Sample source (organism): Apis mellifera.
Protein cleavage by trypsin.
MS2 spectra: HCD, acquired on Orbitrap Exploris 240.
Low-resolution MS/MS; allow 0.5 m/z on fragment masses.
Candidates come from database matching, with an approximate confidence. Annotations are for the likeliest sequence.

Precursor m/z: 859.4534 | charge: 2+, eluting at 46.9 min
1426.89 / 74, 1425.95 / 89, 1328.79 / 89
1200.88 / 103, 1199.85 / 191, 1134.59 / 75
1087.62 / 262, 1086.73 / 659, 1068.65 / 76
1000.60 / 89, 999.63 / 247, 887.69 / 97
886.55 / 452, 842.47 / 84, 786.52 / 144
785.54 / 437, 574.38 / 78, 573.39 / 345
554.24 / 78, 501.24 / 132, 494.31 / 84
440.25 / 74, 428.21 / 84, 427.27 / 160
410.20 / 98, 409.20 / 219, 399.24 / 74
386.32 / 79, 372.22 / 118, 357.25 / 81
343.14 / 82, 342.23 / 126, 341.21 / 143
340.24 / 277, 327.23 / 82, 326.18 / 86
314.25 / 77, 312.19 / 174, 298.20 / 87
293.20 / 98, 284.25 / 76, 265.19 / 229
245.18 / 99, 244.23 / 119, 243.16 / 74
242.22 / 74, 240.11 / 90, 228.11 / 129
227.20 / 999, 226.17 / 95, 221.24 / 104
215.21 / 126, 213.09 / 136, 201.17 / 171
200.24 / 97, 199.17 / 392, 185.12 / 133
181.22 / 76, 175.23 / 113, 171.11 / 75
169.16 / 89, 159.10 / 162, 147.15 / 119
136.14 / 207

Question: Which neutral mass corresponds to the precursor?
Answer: The neutral mass is 1716.892 Da, from (m/z − 1.00728) × 2.

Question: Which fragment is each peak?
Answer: 175.23 -> y1 +R | 573.39 -> y5 | 785.54 -> y7 +PD | 886.55 -> y8 +T | 999.63 -> y9 +I | 1086.73 -> y10 +S | 1199.85 -> y11 +I | 1328.79 -> y12 +E | 1425.95 -> y13 +P | 293.20 -> b2 +EY | 1068.65 -> y10-18 | 372.22 -> b3-18 | 501.24 -> b4-18 | 265.19 -> a2 | 136.14 -> immonium Y | 574.38 -> y5 isotope | 786.52 -> y7 isotope | 887.69 -> y8 isotope | 1000.60 -> y9 isotope | 1087.62 -> y10 isotope | 1200.88 -> y11 isotope | 1426.89 -> y13 isotope

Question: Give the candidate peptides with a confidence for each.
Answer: EYPEISITPDILATR 99%

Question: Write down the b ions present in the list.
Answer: b2.

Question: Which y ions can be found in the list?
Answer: y1, y5, y7, y8, y9, y10, y11, y12 and y13.

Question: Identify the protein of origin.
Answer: Aladin (100576146, A0A7M7IFP5), residues 49 to 63.